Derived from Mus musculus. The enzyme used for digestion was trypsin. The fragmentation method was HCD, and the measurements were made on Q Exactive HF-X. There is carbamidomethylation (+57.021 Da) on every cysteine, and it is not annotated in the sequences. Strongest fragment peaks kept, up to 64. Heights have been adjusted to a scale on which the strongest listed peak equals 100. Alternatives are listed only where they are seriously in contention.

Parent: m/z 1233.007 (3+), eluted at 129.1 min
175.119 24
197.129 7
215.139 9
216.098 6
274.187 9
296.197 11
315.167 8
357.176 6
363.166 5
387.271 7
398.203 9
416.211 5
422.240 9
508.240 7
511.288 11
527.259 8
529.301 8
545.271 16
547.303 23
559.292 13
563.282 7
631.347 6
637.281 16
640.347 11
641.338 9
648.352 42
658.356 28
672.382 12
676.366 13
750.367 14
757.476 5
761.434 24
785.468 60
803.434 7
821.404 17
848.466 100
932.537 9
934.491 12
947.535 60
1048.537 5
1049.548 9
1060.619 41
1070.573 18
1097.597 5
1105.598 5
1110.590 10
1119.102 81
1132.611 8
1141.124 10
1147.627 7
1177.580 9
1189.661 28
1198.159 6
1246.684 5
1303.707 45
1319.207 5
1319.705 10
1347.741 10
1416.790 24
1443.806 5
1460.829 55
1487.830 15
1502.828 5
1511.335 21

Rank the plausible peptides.
ITVNTFPPQVHLLPPPSEELALNELVSLTCLVR
Chance of being right: 99%
Other candidates: none

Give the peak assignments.
  175.119 y1
  274.187 y2
  387.271 y3
  547.303 y4
  648.352 y5
  761.434 y6
  848.466 y7
  947.535 y8
  1060.619 y9
  1189.661 y10
  1303.707 y11
  1416.790 y12
  1487.830 y13
  1070.573 y19(2+)
  1119.102 y20(2+)
  1511.335 y27(2+)
  215.139 b2
  529.301 b5
  676.366 b6
  1097.597 b10
  1347.741 b12
  1460.829 b13
  1105.598 b20(2+)
  1141.124 b21(2+)
  1319.207 b24(2+)
  1110.590 y20-NH3(2+)
  1502.828 y27-NH3(2+)
  197.129 b2-H2O
  296.197 b3-H2O
  511.288 b5-H2O
  658.356 b6-H2O
  1443.806 b13-NH3
  1132.611 b21-NH3(2+)
  216.098 internal-NT
  315.167 internal-TVN
  357.176 internal-LNE
  363.166 internal-NTF
  416.211 internal-TVNT
  422.240 internal-PPQV
  508.240 internal-PPPSE
  637.281 internal-PPPSEE
  672.382 internal-PPQVHL
  1319.705 b24(2+)+i

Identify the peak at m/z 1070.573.
Ion y19(2+) is the peak at m/z 1070.573: the last 19 residues (PPSEELALNELVSLTCLVR), charge 2+.

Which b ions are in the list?
b2, b5, b6, b10, b12, b13, b20, b21 and b24.

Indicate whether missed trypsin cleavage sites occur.
No missed sites.